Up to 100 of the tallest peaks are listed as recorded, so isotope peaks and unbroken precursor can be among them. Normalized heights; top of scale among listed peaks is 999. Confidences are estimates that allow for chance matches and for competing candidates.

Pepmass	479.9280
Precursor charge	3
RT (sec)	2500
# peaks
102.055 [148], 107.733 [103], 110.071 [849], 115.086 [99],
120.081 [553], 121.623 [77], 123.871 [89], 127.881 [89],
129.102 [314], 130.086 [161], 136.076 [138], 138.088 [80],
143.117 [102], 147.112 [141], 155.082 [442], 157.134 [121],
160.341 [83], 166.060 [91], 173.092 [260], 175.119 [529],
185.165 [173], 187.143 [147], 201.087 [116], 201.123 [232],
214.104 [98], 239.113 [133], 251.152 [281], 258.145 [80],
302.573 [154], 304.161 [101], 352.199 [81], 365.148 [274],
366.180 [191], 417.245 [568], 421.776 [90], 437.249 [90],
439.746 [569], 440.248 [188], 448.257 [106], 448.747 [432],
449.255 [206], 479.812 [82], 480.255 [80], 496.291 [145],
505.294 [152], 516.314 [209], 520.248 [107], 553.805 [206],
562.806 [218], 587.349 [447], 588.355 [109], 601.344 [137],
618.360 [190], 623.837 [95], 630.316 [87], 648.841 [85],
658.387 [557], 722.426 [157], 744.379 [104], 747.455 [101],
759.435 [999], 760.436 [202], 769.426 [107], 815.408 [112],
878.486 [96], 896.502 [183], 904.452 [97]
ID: EALDIHTAAVIER (prob. 0.99)
Molecular formula: C62H104N18O21
Error: -0.1 ppm
Intensity explained: 58%
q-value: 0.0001
Protein: Sphingolipid long chain base-responsive protein LSP1 (ASPBRDRAFT_25232, A0A1L9V0Y8)
Measured neutral mass: 1436.762 Da
Identified fragments:
* 175.119 = y1
* 304.161 = y2
* 417.245 = y3
* 516.314 = y4
* 587.349 = y5
* 658.387 = y6
* 759.435 = y7
* 896.502 = y8
* 448.747 = y8++
* 505.294 = y9++
* 562.806 = y10++
* 201.087 = b2
* 878.486 = y8-H2O
* 439.746 = y8-H2O++
* 496.291 = y9-H2O++
* 553.805 = y10-H2O++
* 904.452 = b9-H2O
* 102.055 = a1
* 173.092 = a2
* 239.113 = int. HT
* 251.152 = int. IH
* 352.199 = int. IHT
* 366.180 = int. DIH
* 110.071 = imm. H
* 440.248 = y8-H2O++ isotope
* 588.355 = y5 isotope
* 760.436 = y7 isotope

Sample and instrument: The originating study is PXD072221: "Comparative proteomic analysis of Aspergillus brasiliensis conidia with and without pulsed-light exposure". Sample origin: Aspergillus brasiliensis CBS 101740. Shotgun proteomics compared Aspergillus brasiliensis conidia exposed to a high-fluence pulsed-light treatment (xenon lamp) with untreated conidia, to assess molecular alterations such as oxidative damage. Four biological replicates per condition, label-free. Sample conditions: strain: CBS 101740; material: conidia; treatment: pulsed light; dose: 1.24 J/cm2. The protease here was trypsin. Source instrument: Q Exactive HF.